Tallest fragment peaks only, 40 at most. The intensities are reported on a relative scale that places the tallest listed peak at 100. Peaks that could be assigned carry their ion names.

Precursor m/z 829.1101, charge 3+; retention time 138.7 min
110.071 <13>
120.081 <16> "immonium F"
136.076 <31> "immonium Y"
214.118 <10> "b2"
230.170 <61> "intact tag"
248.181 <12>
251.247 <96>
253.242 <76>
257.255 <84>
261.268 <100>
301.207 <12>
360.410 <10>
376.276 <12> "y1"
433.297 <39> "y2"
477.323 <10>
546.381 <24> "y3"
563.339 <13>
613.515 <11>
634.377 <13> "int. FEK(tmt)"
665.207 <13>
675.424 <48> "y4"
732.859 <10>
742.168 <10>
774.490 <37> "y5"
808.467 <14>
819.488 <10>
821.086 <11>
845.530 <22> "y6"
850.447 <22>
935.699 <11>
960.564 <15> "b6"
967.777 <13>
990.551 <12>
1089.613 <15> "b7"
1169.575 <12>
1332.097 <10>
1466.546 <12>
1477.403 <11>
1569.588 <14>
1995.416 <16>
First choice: VNFEK(tmt)LENC(cam)NYAVELGK(tmt) (near certain)
Modifications: a TMT 6/10/11-plex tag on K5, carbamidomethylation on C9 and a TMT 6/10/11-plex tag on K17
Monoisotopic mass: 2484.3088 Da
Precursor mass error: -0.1 ppm
Cleavages seen: 9 of 16
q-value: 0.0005
Protein: Plastin-3 (MGAL_10B016256, A0A8B6C763)
Protein positions: 444-460
Species: Mytilus galloprovincialis

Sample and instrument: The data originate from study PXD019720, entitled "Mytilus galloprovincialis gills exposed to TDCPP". The sample under study is from Mytilus galloprovincialis. Mediterranean mussels were exposed for 7 and 28 days to seawater (control), an acetone solvent control, or 10 µg/L of the flame retardant TDCPP, and their gill proteomes were compared. Gill protein pools from the six treatments were labelled with TMT 6-plex, with one pool per treatment in each of three multiplexed experiments. Each experiment was split into eight high-pH reversed-phase fractions. The sample: run type: fraction series; material: gills; mixed conditions: control, solvent control (acetone) and TDCPP 10 µg/L at 7 and 28 days; extract: high pH reversed-phase peptide fraction; fraction: fraction 4. Cleaved with trypsin. The instrument was LTQ Orbitrap Elite.